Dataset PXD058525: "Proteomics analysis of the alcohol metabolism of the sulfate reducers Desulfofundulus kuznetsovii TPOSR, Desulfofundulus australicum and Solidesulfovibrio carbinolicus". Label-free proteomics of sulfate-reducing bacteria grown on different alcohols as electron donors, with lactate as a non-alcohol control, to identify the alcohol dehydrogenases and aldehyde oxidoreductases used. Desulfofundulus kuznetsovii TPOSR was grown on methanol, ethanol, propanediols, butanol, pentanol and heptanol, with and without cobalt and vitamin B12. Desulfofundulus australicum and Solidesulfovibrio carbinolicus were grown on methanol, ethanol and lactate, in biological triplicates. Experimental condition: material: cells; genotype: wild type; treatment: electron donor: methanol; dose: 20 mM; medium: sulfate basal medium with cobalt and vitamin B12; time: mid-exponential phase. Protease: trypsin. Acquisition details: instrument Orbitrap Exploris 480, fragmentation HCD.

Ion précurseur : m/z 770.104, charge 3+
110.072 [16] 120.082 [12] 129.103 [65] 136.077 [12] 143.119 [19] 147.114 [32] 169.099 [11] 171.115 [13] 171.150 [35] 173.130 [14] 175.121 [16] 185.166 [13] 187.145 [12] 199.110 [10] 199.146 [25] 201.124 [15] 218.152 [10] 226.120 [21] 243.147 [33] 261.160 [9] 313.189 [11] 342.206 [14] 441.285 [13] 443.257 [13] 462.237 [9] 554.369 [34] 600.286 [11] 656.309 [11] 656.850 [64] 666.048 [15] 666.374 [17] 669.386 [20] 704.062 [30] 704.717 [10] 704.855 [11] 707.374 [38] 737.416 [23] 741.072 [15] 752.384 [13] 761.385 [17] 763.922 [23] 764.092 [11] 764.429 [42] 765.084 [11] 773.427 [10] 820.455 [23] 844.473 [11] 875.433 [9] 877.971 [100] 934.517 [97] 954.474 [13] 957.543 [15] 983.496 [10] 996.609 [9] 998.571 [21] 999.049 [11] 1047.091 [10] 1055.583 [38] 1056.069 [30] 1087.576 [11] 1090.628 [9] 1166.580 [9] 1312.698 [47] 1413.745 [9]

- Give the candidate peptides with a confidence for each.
  VVNKIDLLTPEELAERQAAAK
Confidence: almost certain, 99%

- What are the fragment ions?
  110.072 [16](n/a) 120.082 [12](n/a) 129.103 [65](y1-H2O) 136.077 [12](n/a) 143.119 [19](n/a) 147.114 [32](y1) 169.099 [11](n/a) 171.115 [13](int TP-CO) 171.150 [35](a2) 173.130 [14](n/a) 175.121 [16](n/a) 185.166 [13](n/a) 187.145 [12](n/a) 199.110 [10](int TP) 199.146 [25](b2) 201.124 [15](y2-NH3) 218.152 [10](y2) 226.120 [21](n/a) 243.147 [33](int NK) 261.160 [9](n/a) 313.189 [11](b3) 342.206 [14](int IDL) 441.285 [13](b4) 443.257 [13](n/a) 462.237 [9](n/a) 554.369 [34](b5) 600.286 [11](n/a) 656.309 [11](n/a) 656.850 [64](y12²⁺) 666.048 [15](y18³⁺) 666.374 [17](n/a) 669.386 [20](n/a) 704.062 [30](y19³⁺) 704.717 [10](n/a) 704.855 [11](n/a) 707.374 [38](y13²⁺) 737.416 [23](n/a) 741.072 [15](n/a) 752.384 [13](n/a) 761.385 [17](n/a) 763.922 [23](y14²⁺) 764.092 [11](parent-H2O³⁺) 764.429 [42](parent-NH3³⁺) 765.084 [11](n/a) 773.427 [10](y7) 820.455 [23](y15²⁺) 844.473 [11](y8) 875.433 [9](n/a) 877.971 [100](y16²⁺) 934.517 [97](y17²⁺) 954.474 [13](n/a) 957.543 [15](y9) 983.496 [10](n/a) 996.609 [9](b9) 998.571 [21](y18²⁺) 999.049 [11](n/a) 1047.091 [10](n/a) 1055.583 [38](y19²⁺) 1056.069 [30](n/a) 1087.576 [11](n/a) 1090.628 [9](n/a) 1166.580 [9](n/a) 1312.698 [47](y12) 1413.745 [9](y13)